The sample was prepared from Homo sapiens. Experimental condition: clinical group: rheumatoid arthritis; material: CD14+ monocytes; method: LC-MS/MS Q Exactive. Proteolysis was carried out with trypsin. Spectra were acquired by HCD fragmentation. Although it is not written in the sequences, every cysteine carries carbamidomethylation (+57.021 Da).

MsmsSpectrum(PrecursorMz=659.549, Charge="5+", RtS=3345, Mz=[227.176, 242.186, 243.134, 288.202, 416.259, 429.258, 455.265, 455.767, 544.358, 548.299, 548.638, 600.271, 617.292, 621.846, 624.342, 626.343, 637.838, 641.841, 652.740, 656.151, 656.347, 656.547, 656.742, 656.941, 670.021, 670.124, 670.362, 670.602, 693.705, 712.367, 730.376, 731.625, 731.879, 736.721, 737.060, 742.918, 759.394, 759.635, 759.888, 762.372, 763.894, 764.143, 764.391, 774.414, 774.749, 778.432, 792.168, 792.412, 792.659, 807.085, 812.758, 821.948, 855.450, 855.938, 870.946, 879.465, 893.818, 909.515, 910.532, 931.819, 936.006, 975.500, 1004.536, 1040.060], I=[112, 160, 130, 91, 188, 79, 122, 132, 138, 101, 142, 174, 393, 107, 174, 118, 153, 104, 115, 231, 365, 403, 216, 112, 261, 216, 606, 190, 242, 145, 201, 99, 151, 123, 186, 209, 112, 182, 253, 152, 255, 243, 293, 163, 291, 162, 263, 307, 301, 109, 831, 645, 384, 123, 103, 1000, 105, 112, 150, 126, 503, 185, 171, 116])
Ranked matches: {"KLEMDLKDLEAHIDSANKNRDEAIKQLR": "99%"}
Modified residues: none
Chemical formula: C139H237N43O47S
Theoretical neutral mass: 3292.7198 Da
Share of listed intensity explained: 63%
Bonds covered: 18 of 27
Order not fixed by the main ion series: K1-L2, E3-D5, N17-K18, N19-D21, E22-I24, L27-R28
Annotation: b(2) at 242.186, int. LE at 243.134, y(2) at 288.202, y(3) at 416.259, y(7)(2+) at 429.258, y(4) at 544.358, y(14)(3+) at 548.299, y(14)(3+) iso1 at 548.638, b(5)-NH3 at 600.271, b(5) at 617.292, y(10)(2+) at 621.846, y(16)(3+) at 624.342, precursor-NH3(5+) at 656.151, precursor-NH3(5+) iso1 at 656.347, precursor-NH3(5+) iso2 at 656.547, precursor-NH3(5+) iso3 at 656.742, y(17)(3+) at 670.021, y(18)(3+) at 693.705, b(12)(2+) at 712.367, b(6) at 730.376, y(19)(3+) at 736.721, y(19)(3+) iso1 at 737.060, y(12)(2+) at 742.918, b(13)-H2O(2+) at 759.888, y(20)(3+) at 774.414, y(20)(3+) iso1 at 774.749, y(13)(2+) at 778.432, y(21)(3+) at 812.758, y(14)(2+) at 821.948, y(22)(3+) at 855.450, y(15)-NH3(2+) at 870.946, y(15)(2+) at 879.465, y(16)(2+) at 936.006, y(17)(2+) at 1004.536, y(18)(2+) at 1040.060